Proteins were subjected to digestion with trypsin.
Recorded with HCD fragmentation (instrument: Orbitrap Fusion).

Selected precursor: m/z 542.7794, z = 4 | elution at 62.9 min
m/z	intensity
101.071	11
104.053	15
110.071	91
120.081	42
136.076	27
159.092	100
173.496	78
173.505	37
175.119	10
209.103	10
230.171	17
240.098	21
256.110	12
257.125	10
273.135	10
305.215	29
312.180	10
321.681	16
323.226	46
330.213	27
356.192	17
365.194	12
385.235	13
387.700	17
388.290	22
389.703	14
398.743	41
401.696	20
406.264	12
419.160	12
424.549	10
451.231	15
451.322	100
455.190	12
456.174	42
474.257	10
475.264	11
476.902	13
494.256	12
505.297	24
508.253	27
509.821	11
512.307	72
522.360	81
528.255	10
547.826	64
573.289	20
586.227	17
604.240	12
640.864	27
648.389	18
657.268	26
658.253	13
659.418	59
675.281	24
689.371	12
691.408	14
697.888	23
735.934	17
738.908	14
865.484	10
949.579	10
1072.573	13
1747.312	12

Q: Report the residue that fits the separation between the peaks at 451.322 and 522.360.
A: Observed difference: 71.038. Matching residue: alanine (A). Residue mass: 71.037.

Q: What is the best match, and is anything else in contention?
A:
1) QQTDMAVNWAGGLHHAK[+304.2071]: very strong, 99%

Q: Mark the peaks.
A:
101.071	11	a(1)
104.053	15	M immonium
110.071	91	H immonium
120.081	42	unknown
136.076	27	unknown
159.092	100	W immonium
173.496	78	unknown
173.505	37	unknown
175.119	10	unknown
209.103	10	internal-HA
230.171	17	unknown
240.098	21	b(2)-NH3
256.110	12	unknown
257.125	10	b(2)
273.135	10	unknown
305.215	29	tag ion
312.180	10	unknown
321.681	16	unknown
323.226	46	unknown
330.213	27	y(3)++
356.192	17	unknown
365.194	12	internal-GGLH
385.235	13	unknown
387.700	17	unknown
388.290	22	unknown
389.703	14	unknown
398.743	41	y(4)++
401.696	20	unknown
406.264	12	unknown
419.160	12	internal-TDMA
424.549	10	unknown
451.231	15	unknown
451.322	100	y(1)
455.190	12	b(4)-H2O
456.174	42	b(4)-NH3
474.257	10	unknown
475.264	11	unknown
476.902	13	unknown
494.256	12	unknown
505.297	24	unknown
508.253	27	unknown
509.821	11	unknown
512.307	72	y(7)++
522.360	81	y(2)
528.255	10	unknown
547.826	64	y(8)++
573.289	20	unknown
586.227	17	b(5)-H2O
604.240	12	b(5)
640.864	27	y(9)++
648.389	18	unknown
657.268	26	b(6)-H2O
658.253	13	b(6)-NH3
659.418	59	y(3)
675.281	24	b(6)
689.371	12	y(10)-NH3++
691.408	14	unknown
697.888	23	y(10)++
735.934	17	unknown
738.908	14	y(11)-NH3++
865.484	10	unknown
949.579	10	unknown
1072.573	13	unknown
1747.312	12	unknown

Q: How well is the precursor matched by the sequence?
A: The error is -1.5 ppm, given a calculated m/z of 542.7802.

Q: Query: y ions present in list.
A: y1, y2, y3, y4, y7, y8, y9 and y10.

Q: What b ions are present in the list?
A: b2, b5 and b6.